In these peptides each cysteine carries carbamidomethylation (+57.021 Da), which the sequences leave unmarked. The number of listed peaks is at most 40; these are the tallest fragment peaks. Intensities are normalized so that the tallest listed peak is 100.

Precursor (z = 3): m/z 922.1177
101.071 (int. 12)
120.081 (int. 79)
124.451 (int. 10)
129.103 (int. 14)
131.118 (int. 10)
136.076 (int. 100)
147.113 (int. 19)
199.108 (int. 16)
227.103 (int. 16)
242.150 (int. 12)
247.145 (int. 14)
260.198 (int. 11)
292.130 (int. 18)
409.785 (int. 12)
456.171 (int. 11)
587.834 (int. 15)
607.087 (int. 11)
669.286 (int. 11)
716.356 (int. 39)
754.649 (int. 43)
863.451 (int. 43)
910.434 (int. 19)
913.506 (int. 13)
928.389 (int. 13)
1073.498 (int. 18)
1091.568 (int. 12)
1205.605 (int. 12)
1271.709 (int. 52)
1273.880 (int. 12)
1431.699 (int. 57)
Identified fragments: y1 = 147.113; y2 = 260.198; y7 = 863.451; y9 = 1091.568; y10 = 1205.605; y12 = 1431.699; y12++ = 716.356; b2 = 242.150; b7 = 910.434; b8 = 1073.498; y1-H2O = 129.103; int(PE-CO) = 199.108; int(PE) = 227.103; int(QY) = 292.130; int(PEND) = 456.171; imm(Q) = 101.071; imm(F) = 120.081; imm(Y) = 136.076
Proposed peptide: LQYDVYQYFLPENDLTEEMLLK (90%)
Modified residues: none
Molecular formula: C128H190N26O40S
Calculated mass: 2763.3353 Da
Mass error: -1.5 ppm
Intensity explained: 70%
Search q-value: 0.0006
From protein: Transmembrane 7 superfamily member 3 (TM7SF3, Q9NS93)
Location: 192-213
Species: Homo sapiens
Neutral mass: 2763.331 Da
Order not shown by the fragments: L1-Q2, Y3-Q7, F9-L10, P11-E12, D14-L15, T16-L20

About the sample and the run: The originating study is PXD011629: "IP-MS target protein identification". The sample: material: SDS-PAGE gel band of immunoprecipitate; treatment: immunoprecipitation with monoclonal antibody; extract: antibody pull-down, in-gel digest. For digestion, trypsin was used. The spectra were recorded with HCD fragmentation.